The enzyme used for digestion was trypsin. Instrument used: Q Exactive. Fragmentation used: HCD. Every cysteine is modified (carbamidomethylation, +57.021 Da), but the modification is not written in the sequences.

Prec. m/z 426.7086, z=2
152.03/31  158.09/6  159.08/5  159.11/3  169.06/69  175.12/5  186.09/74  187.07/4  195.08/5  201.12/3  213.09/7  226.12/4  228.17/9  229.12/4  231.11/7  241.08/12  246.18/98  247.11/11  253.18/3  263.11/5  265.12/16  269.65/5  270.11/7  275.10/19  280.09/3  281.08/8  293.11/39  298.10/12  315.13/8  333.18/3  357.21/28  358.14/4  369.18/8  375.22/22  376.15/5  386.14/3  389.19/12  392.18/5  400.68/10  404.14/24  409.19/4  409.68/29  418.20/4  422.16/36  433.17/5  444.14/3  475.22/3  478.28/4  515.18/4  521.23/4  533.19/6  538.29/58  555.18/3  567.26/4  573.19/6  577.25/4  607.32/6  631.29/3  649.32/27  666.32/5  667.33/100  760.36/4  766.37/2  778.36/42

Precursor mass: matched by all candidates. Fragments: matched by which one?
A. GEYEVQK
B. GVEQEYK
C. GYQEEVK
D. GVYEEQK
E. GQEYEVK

Selected: E, GQEYEVK. b and y ions that find a matching peak: 1 for A, 0 for B, 2 for C, 0 for D and 7 for E.

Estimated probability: 90%
Peaks accounted for: 158.09 [a2] | 169.06 [b2-17] | 186.09 [b2] | 201.12 [internal EV-28] | 228.17 [y2-18] | 229.12 [internal EV] | 246.18 [y2] | 265.12 [internal EY-28] | 269.65 [y4^2] | 275.10 [internal EY-18] | 293.11 [internal EY] | 298.10 [b3-17] | 315.13 [b3] | 357.21 [y3-18] | 375.22 [y3] | 389.19 [y6-18^2] | 392.18 [internal YEV] | 404.14 [internal EYE-18] | 418.20 [precursor-17^2] | 422.16 [internal EYE] | 521.23 [internal EYEV] | 538.29 [y4] | 649.32 [y5-18] | 667.33 [y5] | 778.36 [y6-17]